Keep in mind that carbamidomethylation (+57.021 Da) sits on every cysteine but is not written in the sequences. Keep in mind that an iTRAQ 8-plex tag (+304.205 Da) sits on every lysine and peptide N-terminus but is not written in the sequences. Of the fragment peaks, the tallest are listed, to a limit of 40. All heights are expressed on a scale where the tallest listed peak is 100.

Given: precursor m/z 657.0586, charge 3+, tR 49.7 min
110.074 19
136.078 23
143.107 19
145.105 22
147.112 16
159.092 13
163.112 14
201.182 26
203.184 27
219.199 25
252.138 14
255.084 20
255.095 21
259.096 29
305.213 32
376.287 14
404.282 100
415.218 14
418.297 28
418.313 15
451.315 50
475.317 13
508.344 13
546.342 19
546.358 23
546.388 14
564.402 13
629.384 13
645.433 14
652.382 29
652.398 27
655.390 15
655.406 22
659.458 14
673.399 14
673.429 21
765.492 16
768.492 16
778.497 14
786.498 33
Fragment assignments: 451.315 = y1, 508.344 = y2, 652.398 = y4, 765.492 = y5, 404.282 = b1, 673.429 = b4, 786.498 = b5, 655.406 = b4-H2O, 768.492 = b5-H2O, 376.287 = a1, 645.433 = a4, 305.213 = tag ion
Peptide call: VPATIITGFLGSGK
Chance of being right: 99%
Chemical formula: C77[13C]14H153N21[15N]2O24; Theoretical neutral mass: 1968.1869 Da; Precursor error: -16.7 ppm; Bond coverage: 7 of 13; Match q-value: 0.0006

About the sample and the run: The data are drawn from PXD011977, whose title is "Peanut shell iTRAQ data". Sample origin: Arachis hypogaea. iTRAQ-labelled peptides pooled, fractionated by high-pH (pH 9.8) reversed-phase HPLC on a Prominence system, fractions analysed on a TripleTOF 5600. Recorded for this sample: run type: fraction series; material: shell; extract: high-pH reversed-phase peptide fraction; itraq channels: mixed treatment conditions. The digestion used trypsin. The mass spectrometer was TripleTOF 5600.